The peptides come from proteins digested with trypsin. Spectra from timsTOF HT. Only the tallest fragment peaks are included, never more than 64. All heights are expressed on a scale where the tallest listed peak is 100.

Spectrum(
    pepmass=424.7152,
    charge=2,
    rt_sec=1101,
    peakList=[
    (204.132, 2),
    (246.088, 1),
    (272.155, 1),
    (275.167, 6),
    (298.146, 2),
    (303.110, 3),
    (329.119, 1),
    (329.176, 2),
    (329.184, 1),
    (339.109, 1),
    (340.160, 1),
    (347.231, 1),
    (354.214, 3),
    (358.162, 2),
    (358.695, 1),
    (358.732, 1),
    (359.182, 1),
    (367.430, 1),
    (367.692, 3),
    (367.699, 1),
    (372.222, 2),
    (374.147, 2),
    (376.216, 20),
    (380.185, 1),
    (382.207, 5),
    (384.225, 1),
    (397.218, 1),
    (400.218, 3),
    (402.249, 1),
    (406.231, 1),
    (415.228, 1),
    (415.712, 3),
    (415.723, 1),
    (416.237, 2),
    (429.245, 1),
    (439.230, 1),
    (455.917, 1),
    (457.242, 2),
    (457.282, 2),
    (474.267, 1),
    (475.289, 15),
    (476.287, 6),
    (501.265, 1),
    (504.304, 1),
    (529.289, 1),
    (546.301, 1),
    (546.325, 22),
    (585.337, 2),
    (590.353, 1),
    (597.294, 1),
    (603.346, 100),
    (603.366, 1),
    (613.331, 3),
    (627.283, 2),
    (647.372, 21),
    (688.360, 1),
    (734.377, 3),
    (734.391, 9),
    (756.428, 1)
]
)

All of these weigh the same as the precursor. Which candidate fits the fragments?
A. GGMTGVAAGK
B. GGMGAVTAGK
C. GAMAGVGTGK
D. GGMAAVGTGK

Chosen: B (GGMGAVTAGK).

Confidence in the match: 99%
Marked peaks: 204.132 (y2); 275.167 (y3); 376.216 (y4); 475.289 (y5); 546.325 (y6); 603.346 (y7); 734.391 (y8); 367.699 (y8²⁺); 246.088 (b3); 303.110 (b4); 374.147 (b5); 457.282 (y5-H2O); 529.289 (y6-NH3); 585.337 (y7-H2O); 358.695 (y8-H2O²⁺); 359.182 (y8-NH3²⁺); 627.283 (b8-H2O); 415.712 (precursor-H2O²⁺)